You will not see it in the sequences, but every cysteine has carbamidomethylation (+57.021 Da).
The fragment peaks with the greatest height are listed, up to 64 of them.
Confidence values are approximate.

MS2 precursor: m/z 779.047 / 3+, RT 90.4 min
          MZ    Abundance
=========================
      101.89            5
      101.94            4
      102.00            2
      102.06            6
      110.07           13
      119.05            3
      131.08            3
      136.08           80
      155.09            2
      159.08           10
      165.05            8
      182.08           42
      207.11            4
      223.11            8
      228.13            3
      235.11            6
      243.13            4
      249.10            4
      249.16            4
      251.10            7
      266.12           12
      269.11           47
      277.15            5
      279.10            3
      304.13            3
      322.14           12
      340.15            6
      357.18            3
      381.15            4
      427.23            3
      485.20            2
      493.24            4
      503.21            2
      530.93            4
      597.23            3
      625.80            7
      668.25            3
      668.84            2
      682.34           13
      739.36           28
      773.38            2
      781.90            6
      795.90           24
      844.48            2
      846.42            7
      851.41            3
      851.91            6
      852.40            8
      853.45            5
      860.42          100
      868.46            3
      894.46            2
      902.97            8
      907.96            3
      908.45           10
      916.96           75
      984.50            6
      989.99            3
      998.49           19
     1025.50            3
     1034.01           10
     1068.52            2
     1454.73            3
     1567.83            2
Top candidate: HQDSEAAINRQINLELYASY (0.99)
PTMs: none; Molecular formula: C101H155N29O35; Calculated mass: 2334.1240 Da; Matched intensity: 85%; From protein: Ferritin heavy chain (FTH1, P02794)
Fragment assignments: 182.08 y1, 269.11 y2, 340.15 y3, 503.21 y4, 266.12 b2, 381.15 b3, 597.23 b5, 625.80 b11^2+, 682.34 b12^2+, 739.36 b13^2+, 795.90 b14^2+, 860.42 b15^2+, 916.96 b16^2+, 998.49 b17^2+, 1034.01 b18^2+, 251.10 y2-18, 322.14 y3-18, 485.20 y4-18, 1068.52 y9-17, 249.10 b2-17, 851.41 b15-18^2+, 851.91 b15-17^2+, 907.96 b16-18^2+, 908.45 b16-17^2+, 989.99 b17-17^2+, 1025.50 b18-17^2+, 131.08 int(AS-28), 159.08 int(AS), 207.11 int(YA-28), 228.13 int(IN), 235.11 int(YA), 243.13 int(LE), 249.16 int(LY-28), 277.15 int(LY), 357.18 int(NLE), 102.06 imm. E, 110.07 imm. H, 136.08 imm. Y

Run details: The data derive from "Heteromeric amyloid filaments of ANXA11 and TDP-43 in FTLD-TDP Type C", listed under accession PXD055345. The sample under study is from Homo sapiens. Conditions of this sample: material: prefrontal cortex, sarkosyl-insoluble filament extract; clinical group: FTLD-TDP type C; extract: sarkosyl-insoluble, chymotrypsin digest; fraction: 5. The digestion used chymotrypsin. The spectra come from Q Exactive Plus, and fragmentation was by HCD.